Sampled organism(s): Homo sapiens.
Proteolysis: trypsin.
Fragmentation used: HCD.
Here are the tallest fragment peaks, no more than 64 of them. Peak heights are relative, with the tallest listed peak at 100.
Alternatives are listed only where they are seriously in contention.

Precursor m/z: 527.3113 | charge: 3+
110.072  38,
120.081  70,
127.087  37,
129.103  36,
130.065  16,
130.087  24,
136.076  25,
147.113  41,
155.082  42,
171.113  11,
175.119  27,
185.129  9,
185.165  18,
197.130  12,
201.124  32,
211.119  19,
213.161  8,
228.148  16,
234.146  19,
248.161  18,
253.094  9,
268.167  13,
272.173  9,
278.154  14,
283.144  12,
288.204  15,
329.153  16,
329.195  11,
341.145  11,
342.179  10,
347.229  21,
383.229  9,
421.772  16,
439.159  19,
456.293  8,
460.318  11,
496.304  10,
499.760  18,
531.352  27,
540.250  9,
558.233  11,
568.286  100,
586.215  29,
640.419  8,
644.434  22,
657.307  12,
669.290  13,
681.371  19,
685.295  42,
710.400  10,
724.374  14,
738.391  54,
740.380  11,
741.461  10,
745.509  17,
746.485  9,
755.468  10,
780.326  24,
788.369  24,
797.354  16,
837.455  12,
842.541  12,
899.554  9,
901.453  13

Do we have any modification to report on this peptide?
No modification to report.

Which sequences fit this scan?
1. ARPQDLGPTIAIVTK	99%

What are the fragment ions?
y1-H2O at 129.103, y1-NH3 at 130.087, y1 at 147.113, b2-NH3 at 211.119, b2 at 228.148, y2 at 248.161, int. LGP at 268.167, int. PQD at 341.145, y3 at 347.229, int. PTIA at 383.229, y8++ at 421.772, y4 at 460.318, y5 at 531.352, b5 at 568.286, y6 at 644.434, b6 at 681.371, a7 at 710.400, b7 at 738.391, y8 at 842.541, y9 at 899.554

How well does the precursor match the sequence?
From the calculated m/z, 527.3104, an error of +1.7 ppm follows.

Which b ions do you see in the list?
b2, b5, b6 and b7.

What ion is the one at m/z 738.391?
That peak, m/z 738.391, is b7: the first 7 residues (ARPQDLG), charge 1+.